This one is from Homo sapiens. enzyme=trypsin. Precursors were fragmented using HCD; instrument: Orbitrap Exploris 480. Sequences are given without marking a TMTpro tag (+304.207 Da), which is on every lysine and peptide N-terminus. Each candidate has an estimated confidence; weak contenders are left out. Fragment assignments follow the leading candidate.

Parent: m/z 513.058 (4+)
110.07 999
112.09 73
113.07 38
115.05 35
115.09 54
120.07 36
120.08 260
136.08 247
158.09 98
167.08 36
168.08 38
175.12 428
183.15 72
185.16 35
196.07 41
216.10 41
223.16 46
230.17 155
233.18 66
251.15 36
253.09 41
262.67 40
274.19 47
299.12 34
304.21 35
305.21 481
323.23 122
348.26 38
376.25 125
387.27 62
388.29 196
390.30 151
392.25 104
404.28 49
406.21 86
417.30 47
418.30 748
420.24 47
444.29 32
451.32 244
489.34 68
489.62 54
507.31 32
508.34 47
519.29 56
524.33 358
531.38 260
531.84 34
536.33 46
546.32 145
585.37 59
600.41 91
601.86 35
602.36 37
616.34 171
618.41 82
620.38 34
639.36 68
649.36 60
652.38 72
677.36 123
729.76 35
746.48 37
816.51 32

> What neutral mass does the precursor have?
By the relation M = (m/z − 1.00728) × 4, M is 2048.203 Da.

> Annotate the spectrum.
175.12: y1
274.19: y2
387.27: y3
524.33: y4
262.67: y4(2+)
639.36: y5
536.33: y6(2+)
601.86: y7(2+)
652.38: y8(2+)
418.30: b1
531.38: b2
618.41: b3
746.48: b4
158.09: y1-NH3
507.31: y4-NH3
600.41: b3-H2O
390.30: a1
216.10: SQ internal
223.16: HL-CO internal
251.15: HL internal
253.09: DH internal
110.07: Imm-H
112.09: Imm-R-NH3
305.21: cleaved tag
602.36: y7(2+) M+1

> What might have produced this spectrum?
- LLSQTMKDHLVR	0.99

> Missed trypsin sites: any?
1, C-terminal to K7.

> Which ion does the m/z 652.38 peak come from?
m/z 652.38 is identified as y8(2+), representing the last 8 residues (TMKDHLVR), charge 2+.